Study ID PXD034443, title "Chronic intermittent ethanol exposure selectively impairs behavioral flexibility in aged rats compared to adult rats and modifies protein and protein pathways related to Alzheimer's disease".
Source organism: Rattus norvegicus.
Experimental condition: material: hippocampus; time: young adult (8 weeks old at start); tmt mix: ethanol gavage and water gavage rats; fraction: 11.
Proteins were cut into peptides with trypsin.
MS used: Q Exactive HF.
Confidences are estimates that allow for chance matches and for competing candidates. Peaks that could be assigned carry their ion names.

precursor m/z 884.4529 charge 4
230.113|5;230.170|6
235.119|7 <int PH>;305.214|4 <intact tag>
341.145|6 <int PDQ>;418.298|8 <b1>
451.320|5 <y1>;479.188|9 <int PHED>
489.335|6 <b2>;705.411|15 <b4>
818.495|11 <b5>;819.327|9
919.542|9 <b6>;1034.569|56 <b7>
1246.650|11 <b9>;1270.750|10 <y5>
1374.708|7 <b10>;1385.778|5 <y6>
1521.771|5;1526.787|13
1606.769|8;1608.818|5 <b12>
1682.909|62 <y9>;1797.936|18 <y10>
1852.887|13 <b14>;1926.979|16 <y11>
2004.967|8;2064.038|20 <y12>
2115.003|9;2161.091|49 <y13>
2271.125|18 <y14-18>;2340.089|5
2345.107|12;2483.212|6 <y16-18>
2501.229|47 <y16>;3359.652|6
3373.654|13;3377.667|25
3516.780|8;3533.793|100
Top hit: [TMTpro]-LASELTDPDQPHEDPAEDEK[TMTpro]EEK[TMTpro], 0.99
PTMs: a TMTpro tag on the N-terminus, a TMTpro tag on K20 and a TMTpro tag on K23 | Elemental formula: C133[13C]21H243N31[15N]6O56 | Precursor error: -0.2 ppm | Protein: Sodium-dependent phosphate transporter 2 (Slc20a2, Q63488) | Precursor neutral mass: 3533.782 Da